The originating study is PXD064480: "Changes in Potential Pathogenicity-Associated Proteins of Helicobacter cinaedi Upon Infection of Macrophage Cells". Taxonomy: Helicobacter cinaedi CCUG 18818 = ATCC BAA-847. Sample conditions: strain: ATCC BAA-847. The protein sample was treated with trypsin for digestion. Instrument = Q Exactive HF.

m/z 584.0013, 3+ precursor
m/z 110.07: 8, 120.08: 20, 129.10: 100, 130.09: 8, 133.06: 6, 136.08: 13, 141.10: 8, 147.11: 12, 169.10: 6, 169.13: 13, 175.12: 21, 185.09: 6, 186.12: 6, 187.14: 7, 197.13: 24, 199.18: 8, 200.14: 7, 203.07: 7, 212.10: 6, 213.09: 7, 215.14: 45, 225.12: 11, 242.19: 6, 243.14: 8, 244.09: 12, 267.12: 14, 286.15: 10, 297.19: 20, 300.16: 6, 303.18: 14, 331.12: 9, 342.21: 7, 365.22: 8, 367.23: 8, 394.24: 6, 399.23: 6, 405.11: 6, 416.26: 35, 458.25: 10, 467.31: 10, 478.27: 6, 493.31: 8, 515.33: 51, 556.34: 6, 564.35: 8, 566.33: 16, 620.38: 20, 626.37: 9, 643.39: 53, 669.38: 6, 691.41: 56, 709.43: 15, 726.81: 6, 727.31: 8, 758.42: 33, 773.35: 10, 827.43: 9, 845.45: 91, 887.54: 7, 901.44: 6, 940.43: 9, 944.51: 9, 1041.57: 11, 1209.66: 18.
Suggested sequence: ELGLKPAPVSN[+0.9840]QVIQR
Assignment confidence: 99%
Modified residues: deamidation on N11
Chemical formula: C77H132N22O24
Theoretical neutral mass: 1748.9785 Da
Precursor mass error: +2.0 ppm
Explained intensity: 65%
Cleavages seen: 13 of 15
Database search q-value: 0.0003
Source protein: Adenylosuccinate lyase (purB, A0AAI8QGG5)
Precursor neutral mass: 1748.982 Da
Peaks accounted for: 845.45 [y7], 691.41 [b7-H2O], 643.39 [y5], 515.33 [y4], 215.14 [a2], 416.26 [y3], 758.42 [y6], 197.13 [int(PV)], 175.12 [y1], 297.19 [int(KPA)], 620.38 [b6-H2O], 1209.66 [y11], 709.43 [b7], 303.18 [y2], 169.13 [int(PV-CO)], 244.09 [int(N[+0.9840]Q)], 1041.57 [y9], 225.12 [b2-H2O], 286.15 [y2-NH3], 331.12 [int(SN[+0.9840]Q)], 626.37 [y5-NH3], 827.43 [y7-H2O], 944.51 [y8], 365.22 [int(PAPV)], 243.14 [b2], 141.10 [int(PA-CO)], 887.54 [b9-H2O], 203.07 [int(SN[+0.9840])], 300.16 [b3], 169.10 [int(PA)], 242.19 [int(LK)], 394.24 [int(KPAP)], 399.23 [y3-NH3], 669.38 [y12++]